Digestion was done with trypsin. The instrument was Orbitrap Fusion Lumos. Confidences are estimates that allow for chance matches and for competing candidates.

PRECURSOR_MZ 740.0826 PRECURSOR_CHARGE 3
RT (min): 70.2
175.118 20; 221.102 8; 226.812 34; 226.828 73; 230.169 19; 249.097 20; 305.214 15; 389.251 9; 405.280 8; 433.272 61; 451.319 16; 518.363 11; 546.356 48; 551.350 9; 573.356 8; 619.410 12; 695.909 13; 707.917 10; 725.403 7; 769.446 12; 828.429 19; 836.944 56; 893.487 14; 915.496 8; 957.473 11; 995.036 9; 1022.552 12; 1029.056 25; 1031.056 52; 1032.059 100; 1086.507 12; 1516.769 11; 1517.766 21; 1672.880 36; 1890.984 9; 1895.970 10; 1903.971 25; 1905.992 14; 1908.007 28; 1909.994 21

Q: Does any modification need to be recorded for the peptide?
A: Yes, record a TMTpro tag on the N-terminus and a TMTpro tag on K5.

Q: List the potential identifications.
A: (+304.21)-QIPGK(+304.21)EEFYETLR
Match probability: 0.99

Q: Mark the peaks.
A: 175.118 is y1, 389.251 is y3, 828.429 is y6, 957.473 is y7, 1086.507 is y8, 1672.880 is y11, 836.944 is y11++, 893.487 is y12++, 433.272 is b1, 546.356 is b2, 695.909 is b7++, 769.446 is b8++, 915.496 is b10++, 405.280 is a1, 518.363 is a2, 305.214 is cleaved tag

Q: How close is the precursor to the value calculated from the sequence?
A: Calculation gives m/z 740.0836, hence an error of -1.4 ppm.